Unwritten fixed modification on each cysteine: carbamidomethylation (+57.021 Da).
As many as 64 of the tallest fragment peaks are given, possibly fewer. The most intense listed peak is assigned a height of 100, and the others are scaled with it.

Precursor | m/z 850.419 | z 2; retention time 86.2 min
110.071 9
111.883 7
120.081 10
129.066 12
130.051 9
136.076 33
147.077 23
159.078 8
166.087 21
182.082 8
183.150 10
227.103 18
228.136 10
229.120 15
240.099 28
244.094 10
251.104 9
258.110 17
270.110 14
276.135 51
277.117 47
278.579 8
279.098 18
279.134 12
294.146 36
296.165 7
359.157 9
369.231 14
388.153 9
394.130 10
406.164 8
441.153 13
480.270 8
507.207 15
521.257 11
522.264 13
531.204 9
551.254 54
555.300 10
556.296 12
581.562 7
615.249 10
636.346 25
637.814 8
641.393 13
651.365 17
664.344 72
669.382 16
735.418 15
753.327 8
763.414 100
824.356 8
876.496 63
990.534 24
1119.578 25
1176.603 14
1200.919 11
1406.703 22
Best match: LGEHNIVINEGTEQF [confident, 99%]
Modifications: none
Calculated monoisotopic mass: 1698.8213 Da
Intensity explained: 63%
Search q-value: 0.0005
Specificity: one end was not made by the enzyme
Peak assignments: 110.07 immonium H, 120.08 immonium F, 159.08 internal GT, 166.09 y1, 228.14 internal NI, 240.10 internal EQ-H2O, 244.09 internal NE, 258.11 internal EQ, 276.14 y2-H2O, 277.12 y2-NH3, 294.15 y2, 359.16 internal TEQ, 406.16 y3-NH3, 507.21 y4-NH3, 551.25 b5, 636.35 a6, 664.34 b6, 735.42 a7, 763.41 b7, 876.50 b8, 990.53 b9, 1119.58 b10, 1176.60 b11, 1406.70 b13

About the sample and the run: Taxonomy: Danio rerio. The peptides come from proteins digested with trypsin. Spectra were acquired by HCD fragmentation; the instrument was Orbitrap Exploris 480.